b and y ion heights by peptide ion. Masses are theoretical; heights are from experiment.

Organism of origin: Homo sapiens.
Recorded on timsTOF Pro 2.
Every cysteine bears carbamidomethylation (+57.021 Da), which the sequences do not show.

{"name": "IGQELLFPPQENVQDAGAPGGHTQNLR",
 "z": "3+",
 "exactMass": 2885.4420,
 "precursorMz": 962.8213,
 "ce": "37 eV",
 "msms": {"428.214": [52, "b4"], "541.298": [67, "b5"], "589.805": [48, "y12^2+"], "631.352": [42, "y5"], "647.318": [48, "y13^2+"], "654.382": [22, "b6"], "801.451": [100, "b7"], "979.507": [75, "y9"], "994.980": [72, "y19^2+"], "1043.507": [68, "y20^2+"], "1117.041": [42, "y21^2+"], "1173.583": [17, "y22^2+"]}}

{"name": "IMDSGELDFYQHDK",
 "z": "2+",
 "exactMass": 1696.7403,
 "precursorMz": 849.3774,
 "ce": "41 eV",
 "msms": {"245.132": [28, "b2"], "262.140": [50, "y2"], "360.159": [51, "b3"], "399.199": [81, "y3"], "447.191": [13, "b4"], "504.212": [27, "b5"], "527.257": [98, "y4"], "633.255": [58, "b6"], "690.321": [100, "y5"], "746.339": [22, "b7"], "837.389": [38, "y6"], "861.366": [39, "b8"], "952.416": [11, "y7"], "1065.500": [37, "y8"], "1251.564": [46, "y10"], "1299.556": [22, "b11"]}}

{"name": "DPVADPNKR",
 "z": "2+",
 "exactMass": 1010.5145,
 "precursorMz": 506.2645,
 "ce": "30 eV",
 "msms": {"213.087": [32, "b2"], "303.214": [12, "y2"], "312.155": [24, "b3"], "383.193": [20, "b4"], "498.219": [23, "b5"], "514.310": [100, "y4"], "629.337": [31, "y5"], "700.374": [46, "y6"], "709.315": [17, "b7"], "799.442": [26, "y7"], "837.410": [8, "b8"], "896.495": [14, "y8"]}}

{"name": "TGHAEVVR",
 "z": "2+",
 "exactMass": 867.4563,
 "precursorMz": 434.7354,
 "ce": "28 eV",
 "msms": {"296.135": [53, "b3"], "373.256": [44, "y3"], "496.215": [12, "b5"], "502.298": [26, "y4"], "573.336": [100, "y5"], "710.394": [25, "y6"]}}

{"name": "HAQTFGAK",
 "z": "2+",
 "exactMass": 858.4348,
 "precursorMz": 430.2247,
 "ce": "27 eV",
 "msms": {"209.103": [42, "b2"], "218.150": [49, "y2"], "275.171": [39, "y3"], "422.240": [51, "y4"], "438.210": [55, "b4"], "523.287": [43, "y5"], "585.278": [36, "b5"], "642.299": [92, "b6"], "651.346": [40, "y6"], "713.337": [39, "b7"], "722.383": [100, "y7"]}}